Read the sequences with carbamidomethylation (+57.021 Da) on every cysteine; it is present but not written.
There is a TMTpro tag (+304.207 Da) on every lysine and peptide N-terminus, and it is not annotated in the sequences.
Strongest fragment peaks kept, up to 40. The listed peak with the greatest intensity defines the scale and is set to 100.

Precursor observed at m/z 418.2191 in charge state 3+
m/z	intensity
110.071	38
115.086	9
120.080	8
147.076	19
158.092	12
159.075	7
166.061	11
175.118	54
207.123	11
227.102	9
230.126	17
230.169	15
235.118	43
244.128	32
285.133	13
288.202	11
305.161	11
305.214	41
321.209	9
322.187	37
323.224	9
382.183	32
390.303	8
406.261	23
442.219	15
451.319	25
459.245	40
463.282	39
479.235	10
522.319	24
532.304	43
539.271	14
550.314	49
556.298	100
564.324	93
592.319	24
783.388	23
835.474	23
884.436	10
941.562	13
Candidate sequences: {"TGSM(ox)PHFR": 0.99}
Modified residues: oxidation on M4
Calculated mass: 1251.6355 Da
Error: -0.0 ppm
Cleavages seen: 7 of 7
Neutral mass: 1251.635 Da
Matched peaks:
  556.298 y4
  175.118 y1
  550.314 b3
  235.118 internal-PH
  532.304 b3-H2O
  305.214 intact tag
  459.245 y3
  463.282 b2
  110.071 H immonium
  322.187 y2
  522.319 a3
  783.388 y7-CH4SO
  406.261 b1
  230.126 y3++
  442.219 y3-NH3
  539.271 y4-NH3
  285.133 internal-HF
  158.092 y1-NH3
  305.161 y2-NH3
  207.123 internal-PH-CO
  120.080 F immonium

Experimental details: Source organism: Mus musculus. The protease used was trypsin. Spectrometer: Orbitrap Fusion Lumos.